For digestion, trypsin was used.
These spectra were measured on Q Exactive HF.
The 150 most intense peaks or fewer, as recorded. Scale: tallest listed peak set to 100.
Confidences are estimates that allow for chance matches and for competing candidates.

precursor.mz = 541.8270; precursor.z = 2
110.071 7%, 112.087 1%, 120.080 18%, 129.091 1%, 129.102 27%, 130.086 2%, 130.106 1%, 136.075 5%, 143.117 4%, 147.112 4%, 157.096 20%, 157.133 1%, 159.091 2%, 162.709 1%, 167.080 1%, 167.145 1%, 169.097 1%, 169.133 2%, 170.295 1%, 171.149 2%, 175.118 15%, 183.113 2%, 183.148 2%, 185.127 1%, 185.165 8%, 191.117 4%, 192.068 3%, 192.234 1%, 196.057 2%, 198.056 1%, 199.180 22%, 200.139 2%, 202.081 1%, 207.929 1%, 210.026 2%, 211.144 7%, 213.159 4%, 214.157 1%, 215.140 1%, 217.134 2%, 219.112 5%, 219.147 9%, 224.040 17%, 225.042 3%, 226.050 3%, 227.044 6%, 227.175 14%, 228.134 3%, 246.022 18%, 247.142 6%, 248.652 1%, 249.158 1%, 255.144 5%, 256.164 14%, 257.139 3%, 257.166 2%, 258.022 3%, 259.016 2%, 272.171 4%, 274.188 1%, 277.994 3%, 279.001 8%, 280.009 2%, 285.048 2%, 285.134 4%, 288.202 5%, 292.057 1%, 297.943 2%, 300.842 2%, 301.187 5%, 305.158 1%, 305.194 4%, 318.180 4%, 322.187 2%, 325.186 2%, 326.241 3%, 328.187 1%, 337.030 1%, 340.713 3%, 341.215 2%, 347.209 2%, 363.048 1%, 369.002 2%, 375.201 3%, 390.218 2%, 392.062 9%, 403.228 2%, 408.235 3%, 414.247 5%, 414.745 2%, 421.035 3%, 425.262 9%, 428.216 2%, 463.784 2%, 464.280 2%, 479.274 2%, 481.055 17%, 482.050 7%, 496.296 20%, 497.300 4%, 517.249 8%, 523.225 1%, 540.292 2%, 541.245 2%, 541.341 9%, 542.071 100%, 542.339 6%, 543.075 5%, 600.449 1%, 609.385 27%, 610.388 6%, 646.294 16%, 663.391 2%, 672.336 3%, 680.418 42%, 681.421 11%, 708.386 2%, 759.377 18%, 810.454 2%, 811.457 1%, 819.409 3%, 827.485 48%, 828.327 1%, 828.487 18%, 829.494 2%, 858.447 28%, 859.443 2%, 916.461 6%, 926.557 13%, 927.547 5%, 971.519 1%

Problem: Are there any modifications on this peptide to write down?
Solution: No, there is none to report.

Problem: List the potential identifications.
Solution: GVVFALAHIR 99%

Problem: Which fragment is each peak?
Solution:
* 110.07 = imm. H
* 112.09 = imm. R-NH3
* 120.08 = imm. F
* 129.10 = a2
* 130.11 = a2 isotope
* 157.10 = b2
* 157.13 = internal AL-CO
* 175.12 = y1
* 185.13 = internal AL
* 191.12 = internal FA-CO
* 219.11 = internal FA
* 219.15 = internal VF-CO
* 247.14 = internal VF
* 256.16 = b3
* 257.17 = b3 isotope
* 288.20 = y2
* 305.19 = y5²⁺
* 318.18 = internal VFA
* 322.19 = internal LAH
* 340.71 = y6²⁺
* 341.22 = y6²⁺ isotope
* 403.23 = b4
* 408.24 = y3-NH3
* 414.25 = y7²⁺
* 414.75 = y7²⁺ isotope
* 425.26 = y3
* 463.78 = y8²⁺
* 479.27 = y4-NH3
* 496.30 = y4
* 497.30 = y4 isotope
* 609.39 = y5
* 610.39 = y5 isotope
* 663.39 = y6-NH3
* 680.42 = y6
* 681.42 = y6 isotope
* 810.45 = y7-NH3
* 811.46 = y7-NH3 isotope
* 827.49 = y7
* 828.49 = y7 isotope
* 829.49 = y7 2nd isotope
* 926.56 = y8
Likely co-fragmented peptide: LIVIEMNPR, 2+, precursor 542.81. Ions: b2 227.18, y2 272.17, b3 326.24, y5 646.29, y6 759.38, y7 858.45